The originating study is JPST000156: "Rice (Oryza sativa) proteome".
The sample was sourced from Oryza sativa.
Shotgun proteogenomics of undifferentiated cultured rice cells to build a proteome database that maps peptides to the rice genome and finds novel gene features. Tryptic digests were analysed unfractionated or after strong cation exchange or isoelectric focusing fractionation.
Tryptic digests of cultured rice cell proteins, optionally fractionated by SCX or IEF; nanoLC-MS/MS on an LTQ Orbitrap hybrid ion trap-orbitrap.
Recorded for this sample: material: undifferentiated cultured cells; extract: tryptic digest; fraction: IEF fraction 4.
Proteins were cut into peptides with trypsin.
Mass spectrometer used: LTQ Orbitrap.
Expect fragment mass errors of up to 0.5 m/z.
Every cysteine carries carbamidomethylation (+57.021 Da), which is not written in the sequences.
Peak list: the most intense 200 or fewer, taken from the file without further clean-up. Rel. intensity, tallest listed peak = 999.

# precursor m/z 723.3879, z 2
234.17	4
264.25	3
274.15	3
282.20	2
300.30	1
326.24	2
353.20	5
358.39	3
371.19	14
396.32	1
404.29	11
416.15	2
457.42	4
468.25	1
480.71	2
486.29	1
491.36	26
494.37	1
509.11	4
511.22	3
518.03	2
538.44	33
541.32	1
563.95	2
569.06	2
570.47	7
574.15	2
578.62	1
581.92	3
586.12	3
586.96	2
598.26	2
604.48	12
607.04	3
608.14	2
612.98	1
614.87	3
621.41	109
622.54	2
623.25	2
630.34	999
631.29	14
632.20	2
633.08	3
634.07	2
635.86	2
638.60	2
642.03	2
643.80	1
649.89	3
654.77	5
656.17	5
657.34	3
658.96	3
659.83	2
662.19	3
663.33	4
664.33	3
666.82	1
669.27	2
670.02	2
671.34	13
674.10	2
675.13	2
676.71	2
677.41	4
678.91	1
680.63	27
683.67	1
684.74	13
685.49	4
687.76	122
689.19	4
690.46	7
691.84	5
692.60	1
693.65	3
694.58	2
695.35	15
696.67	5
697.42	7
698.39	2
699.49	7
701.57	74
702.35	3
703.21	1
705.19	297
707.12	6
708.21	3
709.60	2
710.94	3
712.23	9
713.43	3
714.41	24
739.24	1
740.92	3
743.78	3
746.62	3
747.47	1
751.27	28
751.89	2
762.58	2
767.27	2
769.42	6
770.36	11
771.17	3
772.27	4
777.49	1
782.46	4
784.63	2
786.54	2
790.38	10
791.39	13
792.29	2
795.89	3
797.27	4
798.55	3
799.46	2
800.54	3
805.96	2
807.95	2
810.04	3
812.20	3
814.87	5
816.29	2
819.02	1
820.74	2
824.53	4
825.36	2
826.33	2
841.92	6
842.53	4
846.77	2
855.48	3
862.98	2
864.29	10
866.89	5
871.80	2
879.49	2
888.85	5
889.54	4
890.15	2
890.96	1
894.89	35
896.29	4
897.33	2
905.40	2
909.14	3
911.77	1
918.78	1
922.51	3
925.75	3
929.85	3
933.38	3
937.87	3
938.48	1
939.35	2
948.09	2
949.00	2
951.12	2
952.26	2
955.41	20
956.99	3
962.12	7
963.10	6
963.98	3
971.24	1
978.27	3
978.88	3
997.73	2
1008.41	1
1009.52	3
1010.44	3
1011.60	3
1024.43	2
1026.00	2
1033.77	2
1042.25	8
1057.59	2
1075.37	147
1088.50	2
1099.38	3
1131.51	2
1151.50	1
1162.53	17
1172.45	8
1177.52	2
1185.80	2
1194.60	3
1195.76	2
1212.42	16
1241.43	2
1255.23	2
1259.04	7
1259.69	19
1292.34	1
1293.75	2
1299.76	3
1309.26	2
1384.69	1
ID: ADPSPNLFISGLSK
Match confidence: 99%
Mods: none
Molecular formula: C65H104N16O21
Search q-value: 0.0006
Measured neutral mass: 1444.761 Da
Residues whose order the peaks leave open: P3-S4, P5-L7, F8-I9, S10-K14
Peaks accounted for:
| m/z | ion |
|---|---|
| 491.36 | y5 |
| 538.44 | y10++ |
| 621.41 | y12-H2O++ |
| 630.34 | y12++ |
| 687.76 | y13++ |
| 714.41 | precursor-H2O++ |
| 751.27 | y7 |
| 1075.37 | y10 |